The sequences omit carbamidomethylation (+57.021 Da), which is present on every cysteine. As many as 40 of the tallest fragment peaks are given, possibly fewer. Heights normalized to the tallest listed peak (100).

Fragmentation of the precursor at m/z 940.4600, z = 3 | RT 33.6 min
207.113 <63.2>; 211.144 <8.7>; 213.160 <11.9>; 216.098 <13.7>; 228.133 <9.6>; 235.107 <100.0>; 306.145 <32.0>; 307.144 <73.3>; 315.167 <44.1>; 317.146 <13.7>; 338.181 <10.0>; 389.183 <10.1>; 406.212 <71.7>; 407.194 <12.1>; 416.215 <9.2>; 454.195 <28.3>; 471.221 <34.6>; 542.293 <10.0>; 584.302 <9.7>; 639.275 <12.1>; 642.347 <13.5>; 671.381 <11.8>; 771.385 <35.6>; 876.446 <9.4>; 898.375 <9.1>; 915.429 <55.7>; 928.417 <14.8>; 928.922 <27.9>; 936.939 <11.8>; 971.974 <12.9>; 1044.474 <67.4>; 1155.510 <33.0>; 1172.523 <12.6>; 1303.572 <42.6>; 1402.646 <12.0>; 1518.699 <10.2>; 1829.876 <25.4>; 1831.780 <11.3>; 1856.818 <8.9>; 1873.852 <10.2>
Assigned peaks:
211.14  internal-LP
213.16  internal-VL
216.10  internal-SQ
228.13  internal-QV
307.14  y2
315.17  internal-SQV
317.15  internal-TSQ
389.18  y3-NH3
406.21  y3
416.22  internal-TSQV
642.35  y5
771.39  y6
915.43  y16 2+
971.97  y17 2+
1044.47  y9
1155.51  y10-NH3
1172.52  y10
1303.57  y11
1402.65  y12
1829.88  y16
Candidate: (+43.01)-YAATSQVLLPSKDVMQGTDEHVVCK
Chance of being right: 0.80
Other contenders: YAATSQVLLPSK(+43.01)DVMQGTDEHVVCK (confidence 0.10)
Protein: Immunoglobulin heavy constant mu (IGHM, P01871)

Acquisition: Species of origin: Homo sapiens. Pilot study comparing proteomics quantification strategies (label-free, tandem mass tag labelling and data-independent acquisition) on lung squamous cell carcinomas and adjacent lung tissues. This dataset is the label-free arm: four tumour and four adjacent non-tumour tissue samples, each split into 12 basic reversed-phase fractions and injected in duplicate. Recorded for this sample: material: lung tissue; clinical group: adjacent non-tumor lung; method: label-free LC-MS/MS, Q Exactive, basic reversed-phase fractionation; fraction: bRPLC fraction 07. Digestion: trypsin. The fragments were produced by HCD.